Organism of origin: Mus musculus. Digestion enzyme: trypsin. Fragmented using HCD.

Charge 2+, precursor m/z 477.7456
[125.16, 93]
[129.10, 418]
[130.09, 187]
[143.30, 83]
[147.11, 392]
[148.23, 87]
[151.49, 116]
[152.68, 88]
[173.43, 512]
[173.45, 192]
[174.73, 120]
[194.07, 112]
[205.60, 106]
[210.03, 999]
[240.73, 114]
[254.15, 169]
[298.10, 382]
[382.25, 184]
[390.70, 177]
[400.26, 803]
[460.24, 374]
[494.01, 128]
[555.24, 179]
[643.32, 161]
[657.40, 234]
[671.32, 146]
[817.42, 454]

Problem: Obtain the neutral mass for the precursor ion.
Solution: 953.477 Da, found by subtracting 1.00728 from the m/z and multiplying the difference by 2.

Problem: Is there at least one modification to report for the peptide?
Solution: Yes, modified as follows: carbamidomethylation on C2.

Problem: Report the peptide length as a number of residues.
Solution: Residue count: 8.

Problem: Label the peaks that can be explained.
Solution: 129.10 = y_1-H2O; 130.09 = y_1-NH3; 147.11 = y_1; 254.15 = int(PGV); 298.10 = b_2; 382.25 = y_4-H2O; 400.26 = y_4; 555.24 = b_4; 657.40 = y_6; 817.42 = y_7

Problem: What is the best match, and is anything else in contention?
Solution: HC(+57.02)EKPGVK
Probability correct: 0.99
Lower-ranked matches: none

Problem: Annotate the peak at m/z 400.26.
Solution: Assignment for m/z 400.26: y_4, i.e. the last 4 residues (PGVK), charge 1+.

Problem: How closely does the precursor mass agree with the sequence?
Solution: Compared with the calculated m/z (477.7449), the error amounts to +1.4 ppm.

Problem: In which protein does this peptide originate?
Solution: GI:13385330 (1700010I14Rik, Q7TPG0), residues 15 to 22.

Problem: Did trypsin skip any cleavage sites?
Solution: Zero missed sites.